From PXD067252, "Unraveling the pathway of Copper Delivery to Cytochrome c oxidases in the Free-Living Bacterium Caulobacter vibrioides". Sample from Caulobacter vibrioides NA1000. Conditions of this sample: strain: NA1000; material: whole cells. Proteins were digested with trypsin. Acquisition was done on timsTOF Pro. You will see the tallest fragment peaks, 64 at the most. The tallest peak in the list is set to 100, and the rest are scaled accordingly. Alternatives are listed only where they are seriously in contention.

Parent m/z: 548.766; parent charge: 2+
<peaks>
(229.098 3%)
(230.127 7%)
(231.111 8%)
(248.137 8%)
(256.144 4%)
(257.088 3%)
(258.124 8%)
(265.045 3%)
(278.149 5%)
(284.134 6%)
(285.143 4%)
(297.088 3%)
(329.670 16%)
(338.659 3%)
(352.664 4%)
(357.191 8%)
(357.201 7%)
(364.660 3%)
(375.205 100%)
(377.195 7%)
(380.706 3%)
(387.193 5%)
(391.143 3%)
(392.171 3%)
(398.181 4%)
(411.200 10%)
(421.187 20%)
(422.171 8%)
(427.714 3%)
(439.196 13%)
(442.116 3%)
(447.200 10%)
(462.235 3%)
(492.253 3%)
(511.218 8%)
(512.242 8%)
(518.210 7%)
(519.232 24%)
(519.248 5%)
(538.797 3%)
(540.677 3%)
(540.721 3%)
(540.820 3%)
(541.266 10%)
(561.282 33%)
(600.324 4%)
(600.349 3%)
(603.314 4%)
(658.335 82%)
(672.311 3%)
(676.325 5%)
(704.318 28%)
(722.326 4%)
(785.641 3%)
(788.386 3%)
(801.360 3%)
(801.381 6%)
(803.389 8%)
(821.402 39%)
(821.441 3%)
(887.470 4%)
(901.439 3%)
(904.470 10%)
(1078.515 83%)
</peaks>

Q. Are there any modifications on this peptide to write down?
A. No, none.

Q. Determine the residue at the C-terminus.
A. That is lysine (K).

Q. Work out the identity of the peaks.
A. y2 (278.149), y3 (375.205), y4 (561.282), y5 (658.335), y5^2+ (329.670), y6 (821.402), y6^2+ (411.200), b3 (439.196), b5 (722.326), y3-H2O (357.191), b2-H2O (258.124), b3-H2O (421.187), b3-NH3 (422.171), b5-H2O (704.318), a2 (248.137), internal PM (229.098), internal YPW (447.200)

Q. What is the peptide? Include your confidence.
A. QFYPWPMK
Confidence: firm, 99%